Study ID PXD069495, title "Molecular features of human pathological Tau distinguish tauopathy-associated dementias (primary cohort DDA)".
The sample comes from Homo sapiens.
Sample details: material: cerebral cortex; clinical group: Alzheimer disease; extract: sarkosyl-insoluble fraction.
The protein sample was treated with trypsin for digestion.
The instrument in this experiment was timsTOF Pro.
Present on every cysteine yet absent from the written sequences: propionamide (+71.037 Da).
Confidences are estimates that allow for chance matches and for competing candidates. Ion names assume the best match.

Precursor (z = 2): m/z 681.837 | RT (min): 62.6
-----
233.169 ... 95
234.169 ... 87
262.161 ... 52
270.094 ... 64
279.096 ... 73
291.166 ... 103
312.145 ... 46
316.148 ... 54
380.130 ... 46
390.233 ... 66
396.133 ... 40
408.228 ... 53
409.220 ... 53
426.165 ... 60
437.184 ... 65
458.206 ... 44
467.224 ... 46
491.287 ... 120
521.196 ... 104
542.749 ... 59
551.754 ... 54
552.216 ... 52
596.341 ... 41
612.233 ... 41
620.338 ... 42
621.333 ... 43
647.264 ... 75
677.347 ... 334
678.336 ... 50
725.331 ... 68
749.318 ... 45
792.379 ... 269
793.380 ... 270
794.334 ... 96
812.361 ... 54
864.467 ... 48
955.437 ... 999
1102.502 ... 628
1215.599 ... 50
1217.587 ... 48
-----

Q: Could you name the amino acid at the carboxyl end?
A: Lysine, symbol K.

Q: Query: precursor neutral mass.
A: Multiplying (m/z − 1.00728) by 2 gives a neutral mass of 1361.659 Da.

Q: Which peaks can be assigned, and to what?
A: a2 233.169; int(YD) 279.096; y3 291.166; y4 390.233; b3 408.228; int(FYD) 426.165; y5 491.287; y10-H2O++ 542.749; y10++ 551.754; y7 677.347; b6-H2O 725.331; y8 792.379; y8 isotope 793.380; y9 955.437; y10 1102.502; y11 1215.599

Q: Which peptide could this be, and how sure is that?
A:
1. FLFYDGETVSGK	0.99

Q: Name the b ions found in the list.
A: b3.